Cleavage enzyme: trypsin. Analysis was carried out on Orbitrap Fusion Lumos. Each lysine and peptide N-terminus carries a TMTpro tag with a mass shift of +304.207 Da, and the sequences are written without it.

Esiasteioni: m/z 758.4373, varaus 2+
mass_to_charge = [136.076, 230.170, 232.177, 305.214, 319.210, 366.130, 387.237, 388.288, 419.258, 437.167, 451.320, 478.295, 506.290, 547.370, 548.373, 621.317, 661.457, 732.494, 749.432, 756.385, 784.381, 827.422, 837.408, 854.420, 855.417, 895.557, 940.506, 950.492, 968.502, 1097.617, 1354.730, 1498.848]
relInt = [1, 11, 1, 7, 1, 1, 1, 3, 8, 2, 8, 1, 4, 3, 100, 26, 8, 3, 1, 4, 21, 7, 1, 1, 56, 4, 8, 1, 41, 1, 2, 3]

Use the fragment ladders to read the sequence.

The precursor ion (m/z 758.4373, charge 2+) has a neutral mass of 1514.860 Da.

y ions, from the C-terminus, starting at water plus a proton (19.018):
y1 451.320: +432.302 = K(+304.21)
y2 548.373: +97.053 = P
y3 661.457: +113.084 = L/I
y4 732.494: +71.037 = A
y5 895.557: +163.063 = Y
y7 1097.617: +202.060 = possibly A + M, or C + V, or D + S
Final y -> MH+: 418.25 = N with the terminal +304.21

The b series is read from the N-terminus and starts from a proton (1.007):
b1 419.258: +418.251 = N with the terminal +304.21
b2 506.290: +87.032 = S
b3 621.317: +115.027 = D
b4 784.381: +163.064 = Y
b5 855.417: +71.036 = A
b6 968.502: +113.085 = L/I
Whole peptide (MH+, less water) minus the last b ion: 529.35 = possibly K(+304.21) + P

The matching peptide is NSDYAIPK; 1514.859 Da is its calculated mass. The steps do not tell L from I, so the letters chosen there are not shown by the ladders.

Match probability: 0.99
Peak annotations: y2 = 548.373, b5 = 855.417, b6 = 968.502, b3 = 621.317, b4 = 784.381, b1 = 419.258, y3 = 661.457, y1 = 451.320, a6 = 940.506, a5 = 827.422, tag ion = 305.214, a4 = 756.385, y5 = 895.557, b2 = 506.290, y4 = 732.494, int SDYA = 437.167, b5-H2O = 837.408, b6-H2O = 950.492, int SDY = 366.130, a2 = 478.295, y7 = 1097.617, immonium Y = 136.076, precursor-H2O^2 = 749.432